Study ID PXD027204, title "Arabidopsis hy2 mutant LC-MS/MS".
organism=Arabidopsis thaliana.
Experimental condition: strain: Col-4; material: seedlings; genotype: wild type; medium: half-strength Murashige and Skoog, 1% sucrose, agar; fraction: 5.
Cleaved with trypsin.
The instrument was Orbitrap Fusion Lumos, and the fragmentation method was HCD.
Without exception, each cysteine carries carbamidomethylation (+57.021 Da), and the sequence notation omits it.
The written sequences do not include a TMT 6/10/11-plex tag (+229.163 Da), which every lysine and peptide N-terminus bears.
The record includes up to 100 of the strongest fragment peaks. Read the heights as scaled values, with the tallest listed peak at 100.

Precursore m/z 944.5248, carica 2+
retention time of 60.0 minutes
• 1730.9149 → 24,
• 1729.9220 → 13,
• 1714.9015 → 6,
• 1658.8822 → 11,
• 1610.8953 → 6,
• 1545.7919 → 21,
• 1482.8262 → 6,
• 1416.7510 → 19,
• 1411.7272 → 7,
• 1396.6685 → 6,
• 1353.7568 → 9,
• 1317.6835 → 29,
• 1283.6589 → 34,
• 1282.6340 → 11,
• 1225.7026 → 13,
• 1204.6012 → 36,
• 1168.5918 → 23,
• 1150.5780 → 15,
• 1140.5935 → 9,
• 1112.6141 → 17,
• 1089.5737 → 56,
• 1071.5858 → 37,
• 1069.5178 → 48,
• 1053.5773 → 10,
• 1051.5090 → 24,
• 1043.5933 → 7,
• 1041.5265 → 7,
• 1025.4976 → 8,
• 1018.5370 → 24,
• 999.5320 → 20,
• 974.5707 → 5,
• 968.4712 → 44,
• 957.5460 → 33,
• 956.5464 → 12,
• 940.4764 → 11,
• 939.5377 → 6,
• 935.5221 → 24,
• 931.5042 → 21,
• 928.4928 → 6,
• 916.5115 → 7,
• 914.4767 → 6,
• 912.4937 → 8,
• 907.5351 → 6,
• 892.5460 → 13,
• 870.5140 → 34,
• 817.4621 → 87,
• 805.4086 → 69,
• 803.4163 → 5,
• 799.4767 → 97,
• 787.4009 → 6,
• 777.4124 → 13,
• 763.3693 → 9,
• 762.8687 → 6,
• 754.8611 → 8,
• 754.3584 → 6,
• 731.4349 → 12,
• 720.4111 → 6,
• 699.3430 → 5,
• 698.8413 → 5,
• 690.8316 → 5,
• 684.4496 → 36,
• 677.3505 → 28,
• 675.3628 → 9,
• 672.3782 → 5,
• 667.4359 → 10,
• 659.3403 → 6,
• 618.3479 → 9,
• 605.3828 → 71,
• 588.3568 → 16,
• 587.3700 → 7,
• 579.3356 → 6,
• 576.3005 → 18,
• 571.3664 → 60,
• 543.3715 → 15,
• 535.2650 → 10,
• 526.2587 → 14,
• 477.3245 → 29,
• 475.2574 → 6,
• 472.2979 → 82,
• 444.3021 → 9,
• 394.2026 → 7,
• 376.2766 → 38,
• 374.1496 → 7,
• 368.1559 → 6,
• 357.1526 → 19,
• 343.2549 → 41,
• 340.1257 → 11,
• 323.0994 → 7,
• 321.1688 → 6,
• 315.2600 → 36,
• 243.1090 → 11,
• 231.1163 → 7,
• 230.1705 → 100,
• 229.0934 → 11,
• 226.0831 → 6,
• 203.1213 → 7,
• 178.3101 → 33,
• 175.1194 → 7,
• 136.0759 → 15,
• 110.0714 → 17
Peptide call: IEVIDASNPDQTK, probability 99%
PTMs: only the fixed ones | Calculated monoisotopic mass: 1887.0355 Da | Precursor mass error: -0.2 ppm | Matched intensity: 58% | Backbone bonds with an ion: 12 of 12 | Observed mass: 1887.035 Da
Explained peaks: cleaved tag (230.1705); b5+ (799.4767); y5+ (817.4621); b2+ (472.2979); y3+ (605.3828); b3+ (571.3664); y8+ (1089.5737); b1+ (343.2549); y1+ (376.2766); b8+ (1071.5858); b4+ (684.4496); a1+ (315.2600); y9+ (1204.6012); b6+ (870.5140); b10+ (1283.6589); b7+ (957.5460); y10+ (1317.6835); y2+ (477.3245); y7+ (1018.5370); precursor-H2O++ (935.5221); y12+ (1545.7919); y6+ (931.5042); y11+ (1416.7510); y3-NH3+ (588.3568); a3+ (543.3715); b8-H2O+ (1053.5773); a2+ (444.3021); y3-H2O+ (587.3700); a8+ (1043.5933); b11+ (1411.7272); y4+ (720.4111); y6-NH3+ (914.4767); b7-H2O+ (939.5377); y10++ (659.3403)
Probable co-eluting peptide: LM[+15.9949]QLPQHQQQQLLAQQQQQLR, charge 3, m/z 944.18; its peaks: y1+ (175.1194); b3+ (618.3479); y5+ (672.3782); b4+ (731.4349); y7+ (928.4928); b6+ (956.5464); y8+ (999.5320); y9+ (1112.6141); y10+ (1225.7026); y11+ (1353.7568)